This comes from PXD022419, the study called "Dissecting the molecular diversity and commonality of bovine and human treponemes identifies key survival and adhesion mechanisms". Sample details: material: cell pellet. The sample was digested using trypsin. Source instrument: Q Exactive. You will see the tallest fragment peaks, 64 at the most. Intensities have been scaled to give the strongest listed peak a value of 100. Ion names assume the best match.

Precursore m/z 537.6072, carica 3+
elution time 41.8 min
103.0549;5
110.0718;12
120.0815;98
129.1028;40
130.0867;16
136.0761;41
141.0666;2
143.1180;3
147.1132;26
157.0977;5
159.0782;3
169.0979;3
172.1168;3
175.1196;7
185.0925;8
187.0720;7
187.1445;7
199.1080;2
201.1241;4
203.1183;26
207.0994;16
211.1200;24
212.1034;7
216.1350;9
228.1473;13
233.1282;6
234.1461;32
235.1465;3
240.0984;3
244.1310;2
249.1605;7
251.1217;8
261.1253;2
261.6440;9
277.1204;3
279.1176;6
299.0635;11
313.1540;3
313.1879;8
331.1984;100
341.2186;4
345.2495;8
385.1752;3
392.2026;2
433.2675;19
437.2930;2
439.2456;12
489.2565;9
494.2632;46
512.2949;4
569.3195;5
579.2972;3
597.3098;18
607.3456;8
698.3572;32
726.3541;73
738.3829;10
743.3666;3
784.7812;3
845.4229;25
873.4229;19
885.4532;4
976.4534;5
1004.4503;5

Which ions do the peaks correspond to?
y1+ +K 147.1132, y2+ +S 234.1461, y3+ +P 331.1984, y4+ +Y 494.2632, y5+ +I 607.3456, y6+ +M 738.3829, y7+ +F 885.4532, b2+ +AR 228.1473, b4+ +PN 439.2456, b6+ +TG 597.3098, b7+ +E 726.3541, b8+ +F 873.4229, b9+ +M 1004.4503, y1-H2O+ 129.1028, y1-NH3+ 130.0867, y2-H2O+ 216.1350, y3-H2O+ 313.1879, y3-H2O++ 157.0977, b2-NH3+ 211.1200, b5-H2O++ 261.6440, b6-H2O+ 579.2972, a6+ 569.3195, a7+ 698.3572, a8+ 845.4229, int. TG-H2O 141.0666, int. TG 159.0782, int. PS 185.0925, int. GE 187.0720, int. PN 212.1034, int. YP-CO 233.1282, int. FM-CO 251.1217, int. YP 261.1253, int. EF 277.1204, int. FM 279.1176, int. PNT 313.1540, int. FMI 392.2026, imm F 120.0815, imm Y 136.0761

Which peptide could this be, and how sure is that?
ARPNTGEFMIYPSK
Probability correct: 0.99

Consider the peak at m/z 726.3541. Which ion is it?
m/z 726.3541 is identified as b7+, representing the first 7 residues (ARPNTGE), charge 1+.

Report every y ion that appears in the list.
y1, y2, y3, y4, y5, y6 and y7.

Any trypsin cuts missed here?
Zero.

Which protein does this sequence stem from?
FAD dependent oxidoreductase (FUT82_04420, A0A0B7GTD3, Treponema phagedenis), residues 311 to 324.